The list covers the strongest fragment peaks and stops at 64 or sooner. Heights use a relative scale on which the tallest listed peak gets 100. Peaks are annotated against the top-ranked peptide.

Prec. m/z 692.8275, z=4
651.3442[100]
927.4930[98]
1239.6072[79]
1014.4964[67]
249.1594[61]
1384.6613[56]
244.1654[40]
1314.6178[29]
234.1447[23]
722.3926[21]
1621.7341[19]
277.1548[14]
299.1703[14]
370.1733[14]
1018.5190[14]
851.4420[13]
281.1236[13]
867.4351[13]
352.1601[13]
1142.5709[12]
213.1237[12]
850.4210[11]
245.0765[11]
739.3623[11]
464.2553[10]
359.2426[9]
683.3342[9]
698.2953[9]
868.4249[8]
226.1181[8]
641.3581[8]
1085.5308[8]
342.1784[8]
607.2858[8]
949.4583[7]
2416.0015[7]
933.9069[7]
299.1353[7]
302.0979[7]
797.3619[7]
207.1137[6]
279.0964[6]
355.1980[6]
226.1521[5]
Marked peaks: 244.1654 -> y2 | 1314.6178 -> y11 | 1621.7341 -> y14 | 299.1703 -> b2 | 1018.5190 -> b8 | 867.4351 -> y7 | 850.4210 -> y7-NH3 | 739.3623 -> y6 | 641.3581 -> b5 | 607.2858 -> y10++ | 949.4583 -> y8-NH3 | 355.1980 -> y3-H2O
Best hit: (+57.02)-IQKVDVYDEGSYTC(+57.02)SVQTQHEPK (prob. 0.35)
Observed mass: 2767.281 Da

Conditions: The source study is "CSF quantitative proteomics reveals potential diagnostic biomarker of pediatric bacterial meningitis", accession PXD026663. organism=Homo sapiens. Sample details: material: cerebrospinal fluid. Protein cleavage by trypsin. Run on Q Exactive. Fragments with a clear isotope pattern were recalculated as singly charged ions.